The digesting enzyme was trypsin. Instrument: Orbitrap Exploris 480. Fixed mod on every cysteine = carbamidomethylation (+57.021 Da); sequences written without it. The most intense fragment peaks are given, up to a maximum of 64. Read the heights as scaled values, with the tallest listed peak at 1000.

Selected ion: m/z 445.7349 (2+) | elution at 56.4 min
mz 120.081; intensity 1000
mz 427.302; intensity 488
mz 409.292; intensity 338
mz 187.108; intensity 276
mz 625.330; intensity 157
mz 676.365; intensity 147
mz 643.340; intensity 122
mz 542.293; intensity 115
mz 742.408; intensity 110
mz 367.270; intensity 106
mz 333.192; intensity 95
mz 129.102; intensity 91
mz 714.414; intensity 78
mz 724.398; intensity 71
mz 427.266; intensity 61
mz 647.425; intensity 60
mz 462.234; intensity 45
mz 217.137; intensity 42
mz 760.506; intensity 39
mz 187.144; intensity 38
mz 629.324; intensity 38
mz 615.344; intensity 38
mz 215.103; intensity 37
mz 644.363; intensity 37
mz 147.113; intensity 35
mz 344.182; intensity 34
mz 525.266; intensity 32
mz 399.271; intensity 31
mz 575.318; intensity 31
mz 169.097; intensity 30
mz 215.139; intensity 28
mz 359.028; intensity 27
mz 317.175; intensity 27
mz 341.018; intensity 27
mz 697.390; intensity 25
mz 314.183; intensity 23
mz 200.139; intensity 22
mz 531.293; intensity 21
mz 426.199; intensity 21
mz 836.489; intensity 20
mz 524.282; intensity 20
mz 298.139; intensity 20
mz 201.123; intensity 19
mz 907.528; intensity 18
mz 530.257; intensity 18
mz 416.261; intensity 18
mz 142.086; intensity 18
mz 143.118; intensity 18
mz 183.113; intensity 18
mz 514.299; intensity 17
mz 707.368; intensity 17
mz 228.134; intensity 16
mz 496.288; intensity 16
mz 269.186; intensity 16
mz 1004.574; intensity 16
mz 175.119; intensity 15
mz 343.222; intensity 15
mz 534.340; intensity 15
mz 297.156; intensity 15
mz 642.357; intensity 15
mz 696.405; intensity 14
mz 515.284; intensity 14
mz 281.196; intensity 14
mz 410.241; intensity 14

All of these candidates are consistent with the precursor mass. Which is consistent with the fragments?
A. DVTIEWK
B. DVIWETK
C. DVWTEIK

A: DVTIEWK.

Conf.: 95%
Peak assignments: 147.113 = y1, 333.192 = y2, 462.234 = y3, 575.318 = y4, 676.365 = y5, 215.103 = b2, 129.102 = y1-H2O, 298.139 = b3-H2O, 187.108 = a2